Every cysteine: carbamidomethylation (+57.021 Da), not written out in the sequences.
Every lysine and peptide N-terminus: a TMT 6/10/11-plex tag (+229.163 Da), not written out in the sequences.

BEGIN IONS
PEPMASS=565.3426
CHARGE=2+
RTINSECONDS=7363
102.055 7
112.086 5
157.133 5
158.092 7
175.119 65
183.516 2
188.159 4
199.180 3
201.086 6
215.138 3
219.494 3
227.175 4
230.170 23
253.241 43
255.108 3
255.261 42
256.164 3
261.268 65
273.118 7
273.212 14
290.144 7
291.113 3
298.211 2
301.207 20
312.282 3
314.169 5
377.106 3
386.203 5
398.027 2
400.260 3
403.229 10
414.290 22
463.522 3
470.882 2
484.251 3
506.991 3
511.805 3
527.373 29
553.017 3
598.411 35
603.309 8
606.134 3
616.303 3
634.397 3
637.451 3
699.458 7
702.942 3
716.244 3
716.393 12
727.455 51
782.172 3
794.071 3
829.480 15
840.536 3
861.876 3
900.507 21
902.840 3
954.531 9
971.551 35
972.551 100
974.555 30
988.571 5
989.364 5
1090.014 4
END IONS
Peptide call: ALLAEIDR
Certainty: confident
Chemical formula: C47[13C]4H89N12[15N]O15 | Calculated monoisotopic mass: 1128.6706 Da | Mass error: +0.1 ppm | Explained intensity: 44% | Bond coverage: 7 of 7 | Protein: Uncharacterized protein (MGAL_10B077567, A0A8B6HIW0) | Location: 108-115 | Order not shown by the fragments: none
Peaks accounted for: y1 +R = 175.119, y2 +D = 290.144, y3 +I = 403.229, y5 +AE = 603.309, y6 +L = 716.393, y7 +L = 829.480, b1 +A = 301.207, b2 +L = 414.290, b3 +L = 527.373, b4 +A = 598.411, b5 +E = 727.455, b6 +I = 840.536, y1-NH3 = 158.092, y2-NH3 = 273.118, y3-NH3 = 386.203, a1 = 273.212, a5 = 699.458, internal LLA = 298.211, internal LAE = 314.169, imm E = 102.055, imm R-NH3 = 112.086, tag ion = 230.170

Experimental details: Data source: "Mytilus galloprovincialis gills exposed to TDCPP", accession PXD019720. The sample material stems from Mytilus galloprovincialis. Experimental condition: run type: fraction series; material: gills; mixed conditions: control, solvent control (acetone) and TDCPP 10 µg/L at 7 and 28 days; extract: high pH reversed-phase peptide fraction; fraction: fraction 3. Peptides were produced with trypsin as the protease. Instrument: LTQ Orbitrap Elite.